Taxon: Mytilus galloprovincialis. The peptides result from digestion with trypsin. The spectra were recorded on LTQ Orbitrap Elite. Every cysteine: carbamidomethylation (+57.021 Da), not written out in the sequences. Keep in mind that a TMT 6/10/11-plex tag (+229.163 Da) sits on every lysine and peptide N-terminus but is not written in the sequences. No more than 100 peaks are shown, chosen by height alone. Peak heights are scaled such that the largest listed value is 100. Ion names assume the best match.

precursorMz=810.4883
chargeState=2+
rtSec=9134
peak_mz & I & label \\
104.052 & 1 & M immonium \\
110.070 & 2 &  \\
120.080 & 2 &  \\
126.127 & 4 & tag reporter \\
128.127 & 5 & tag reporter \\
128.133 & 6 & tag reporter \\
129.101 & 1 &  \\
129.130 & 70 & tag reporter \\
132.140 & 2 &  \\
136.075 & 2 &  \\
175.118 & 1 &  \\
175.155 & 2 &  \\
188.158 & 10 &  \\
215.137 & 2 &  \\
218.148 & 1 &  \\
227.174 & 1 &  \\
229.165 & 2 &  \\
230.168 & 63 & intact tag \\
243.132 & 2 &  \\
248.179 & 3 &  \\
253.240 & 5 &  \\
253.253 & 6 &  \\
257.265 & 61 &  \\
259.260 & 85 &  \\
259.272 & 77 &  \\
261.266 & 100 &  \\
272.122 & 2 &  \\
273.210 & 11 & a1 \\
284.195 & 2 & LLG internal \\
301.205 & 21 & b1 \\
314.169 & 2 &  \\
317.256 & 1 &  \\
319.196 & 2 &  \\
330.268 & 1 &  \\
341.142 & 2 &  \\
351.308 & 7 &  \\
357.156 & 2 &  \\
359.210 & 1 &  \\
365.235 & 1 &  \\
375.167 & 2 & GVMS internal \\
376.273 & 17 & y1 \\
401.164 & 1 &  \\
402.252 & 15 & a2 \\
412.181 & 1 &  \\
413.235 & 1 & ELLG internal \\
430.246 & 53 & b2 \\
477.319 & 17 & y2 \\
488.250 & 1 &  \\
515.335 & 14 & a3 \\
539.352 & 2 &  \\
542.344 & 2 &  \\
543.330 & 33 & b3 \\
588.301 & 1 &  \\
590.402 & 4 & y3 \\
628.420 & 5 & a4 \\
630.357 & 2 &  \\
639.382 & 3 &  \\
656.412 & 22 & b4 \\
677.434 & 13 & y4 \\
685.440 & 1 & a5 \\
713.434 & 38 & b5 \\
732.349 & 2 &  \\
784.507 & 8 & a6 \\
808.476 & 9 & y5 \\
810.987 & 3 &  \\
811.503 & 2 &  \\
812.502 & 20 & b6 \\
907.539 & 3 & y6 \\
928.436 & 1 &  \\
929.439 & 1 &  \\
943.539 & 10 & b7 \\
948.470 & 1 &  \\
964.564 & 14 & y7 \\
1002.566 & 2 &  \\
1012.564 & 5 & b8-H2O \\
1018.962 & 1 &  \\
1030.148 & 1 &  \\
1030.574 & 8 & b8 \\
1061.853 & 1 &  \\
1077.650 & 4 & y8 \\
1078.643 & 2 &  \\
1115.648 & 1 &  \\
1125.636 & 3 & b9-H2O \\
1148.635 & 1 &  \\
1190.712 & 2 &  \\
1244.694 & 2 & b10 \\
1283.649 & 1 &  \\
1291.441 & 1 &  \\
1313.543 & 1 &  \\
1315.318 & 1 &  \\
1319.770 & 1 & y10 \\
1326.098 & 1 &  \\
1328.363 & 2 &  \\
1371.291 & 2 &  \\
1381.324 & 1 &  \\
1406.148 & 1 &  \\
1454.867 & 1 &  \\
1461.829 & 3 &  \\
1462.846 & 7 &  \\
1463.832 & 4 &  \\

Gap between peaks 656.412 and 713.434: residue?
Peak-to-peak difference 57.022; matches glycine (G), residue mass 57.021.

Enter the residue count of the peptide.
11 residues.

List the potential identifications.
1. AELLGVMSITK: 99%